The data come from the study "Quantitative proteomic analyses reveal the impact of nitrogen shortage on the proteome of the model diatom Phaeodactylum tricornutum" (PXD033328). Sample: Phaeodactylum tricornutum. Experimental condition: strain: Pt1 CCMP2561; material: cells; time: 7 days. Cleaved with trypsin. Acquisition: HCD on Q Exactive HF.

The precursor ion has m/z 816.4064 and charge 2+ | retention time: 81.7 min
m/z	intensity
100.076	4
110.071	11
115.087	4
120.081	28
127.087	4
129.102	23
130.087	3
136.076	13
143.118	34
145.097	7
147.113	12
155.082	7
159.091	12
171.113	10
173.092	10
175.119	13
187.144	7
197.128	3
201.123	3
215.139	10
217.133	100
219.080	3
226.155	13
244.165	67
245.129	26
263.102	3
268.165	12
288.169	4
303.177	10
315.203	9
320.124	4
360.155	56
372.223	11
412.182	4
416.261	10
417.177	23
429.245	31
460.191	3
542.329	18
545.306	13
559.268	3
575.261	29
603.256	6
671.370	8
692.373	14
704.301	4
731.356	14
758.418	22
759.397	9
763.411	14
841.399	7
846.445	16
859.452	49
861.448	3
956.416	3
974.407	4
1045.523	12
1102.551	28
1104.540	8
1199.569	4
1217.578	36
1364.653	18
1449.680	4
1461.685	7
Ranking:
#1 AVPFN(+0.98)GWTSELGGAPK (prob. 0.99)
Modified residues: deamidation on N5; Calculated monoisotopic mass: 1630.7991 Da; Bonds covered: 13 of 15; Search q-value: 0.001; Protein match: ATP synthase subunit gamma, mitochondrial (PHATRDRAFT_18398, B7FTE2); Stretches of unproven order: A1-V2, T8-S9
Peaks accounted for: immonium F = 120.081, y1-H2O = 129.102, y1-NH3 = 130.087, a2 = 143.118, y1 = 147.113, immonium W = 159.091, b2 = 171.113, VP internal = 197.128, PF-CO internal = 217.133, y2-H2O = 226.155, y2 = 244.165, PF internal = 245.129, FN(+0.98) internal = 263.102, b3 = 268.165, y3 = 315.203, FN(+0.98)G internal = 320.124, PFN(+0.98) internal = 360.155, y4 = 372.223, PFN(+0.98)G internal = 417.177, y5 = 429.245, y6 = 542.329, PFN(+0.98)GW internal = 603.256, y7 = 671.370, PFN(+0.98)GWT internal = 704.301, y14^2+ = 731.356, y9 = 859.452, y10 = 1045.523, y11 = 1102.551, y12-H2O = 1199.569, y12 = 1217.578, y13 = 1364.653, y14 = 1461.685